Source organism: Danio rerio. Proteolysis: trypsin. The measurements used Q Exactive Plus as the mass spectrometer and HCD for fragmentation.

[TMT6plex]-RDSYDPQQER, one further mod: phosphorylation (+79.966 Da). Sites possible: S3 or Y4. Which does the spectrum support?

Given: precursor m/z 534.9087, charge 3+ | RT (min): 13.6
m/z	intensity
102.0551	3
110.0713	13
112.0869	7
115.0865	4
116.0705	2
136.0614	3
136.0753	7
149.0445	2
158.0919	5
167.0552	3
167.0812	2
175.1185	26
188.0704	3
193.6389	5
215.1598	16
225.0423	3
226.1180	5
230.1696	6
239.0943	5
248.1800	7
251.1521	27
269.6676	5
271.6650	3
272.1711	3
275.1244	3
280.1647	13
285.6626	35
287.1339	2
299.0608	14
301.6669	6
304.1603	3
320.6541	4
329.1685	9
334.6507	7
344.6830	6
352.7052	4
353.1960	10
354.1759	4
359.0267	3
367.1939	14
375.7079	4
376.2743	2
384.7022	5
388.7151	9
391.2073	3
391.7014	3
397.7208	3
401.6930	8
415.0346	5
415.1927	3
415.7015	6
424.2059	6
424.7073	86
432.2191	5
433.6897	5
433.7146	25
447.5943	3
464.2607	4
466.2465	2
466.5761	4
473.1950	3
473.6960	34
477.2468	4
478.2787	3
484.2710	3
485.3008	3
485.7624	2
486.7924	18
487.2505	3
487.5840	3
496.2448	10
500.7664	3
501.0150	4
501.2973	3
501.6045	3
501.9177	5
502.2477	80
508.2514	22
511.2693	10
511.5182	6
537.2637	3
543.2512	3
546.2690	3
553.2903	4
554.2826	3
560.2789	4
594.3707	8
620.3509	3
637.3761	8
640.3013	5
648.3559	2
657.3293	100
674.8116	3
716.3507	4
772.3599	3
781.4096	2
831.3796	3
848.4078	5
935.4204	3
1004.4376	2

With the modification at S3, the peptide reads [TMT6plex]-RDS[Phospho]YDPQQER. It is S3, and not Y4, that fits b3++ at 334.6507 and y7 at 935.4204.

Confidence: 99%
Fragment assignments: 175.1185 y1 | 304.1603 y2 | 432.2191 y3 | 560.2789 y4 | 657.3293 y5 | 329.1685 y5++ | 772.3599 y6 | 935.4204 y7 | 193.6389 b1++ | 501.2973 b2 | 251.1521 b2++ | 334.6507 b3++ | 473.6960 b5++ | 158.0919 y1-NH3 | 287.1339 y2-NH3 | 415.1927 y3-NH3 | 543.2512 y4-NH3 | 320.6541 y5-NH3++ | 1004.4376 y8-H3PO4 | 484.2710 b2-NH3 | 285.6626 b3-H3PO4++ | 367.1939 b4-H3PO4++ | 848.4078 b5-H3PO4 | 424.7073 b5-H3PO4++ | 537.2637 b7-H3PO4++ | 640.3013 a3 | 502.2477 p-H3PO4+++ | 226.1180 int PQ | 354.1759 int PQQ | 102.0551 imm(E) | 112.0869 imm(R-NH3) | 136.0753 imm(Y) | 230.1696 whole tag